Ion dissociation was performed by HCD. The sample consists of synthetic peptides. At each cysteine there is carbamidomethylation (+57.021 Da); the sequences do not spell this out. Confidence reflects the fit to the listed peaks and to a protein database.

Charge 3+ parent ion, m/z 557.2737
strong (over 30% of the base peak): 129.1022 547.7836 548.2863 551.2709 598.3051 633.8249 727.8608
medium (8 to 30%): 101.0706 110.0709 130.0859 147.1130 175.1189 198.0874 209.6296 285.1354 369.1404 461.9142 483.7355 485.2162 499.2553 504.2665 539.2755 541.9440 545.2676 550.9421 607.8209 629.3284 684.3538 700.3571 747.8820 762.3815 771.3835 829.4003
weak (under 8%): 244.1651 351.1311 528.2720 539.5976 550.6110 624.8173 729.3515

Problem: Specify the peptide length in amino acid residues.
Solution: 17 amino acid residues.

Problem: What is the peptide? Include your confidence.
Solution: QSSTATSSSSTGGSIRR (0.99)

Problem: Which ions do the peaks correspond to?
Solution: 175.12 is y1, 504.27 is y10^2, 547.78 is y11^2, 598.31 is y12^2, 633.82 is y13^2, 684.35 is y14^2, 727.86 is y15^2, 771.38 is y16^2, 539.28 is y11-NH3^2, 624.82 is y13-H2O^2, 762.38 is y16-H2O^2, 198.09 is b2-H2O, 101.07 is a1, 551.27 is precursor-H2O^3

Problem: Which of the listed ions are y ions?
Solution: y1, y10, y11, y12, y13, y14, y15 and y16.

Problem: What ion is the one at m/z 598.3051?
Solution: m/z 598.3051 = y12^2; the last 12 residues (TSSSSTGGSIRR), charge 2+.

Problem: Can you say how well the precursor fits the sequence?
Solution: Expected m/z 557.2748; deviation -2.1 ppm.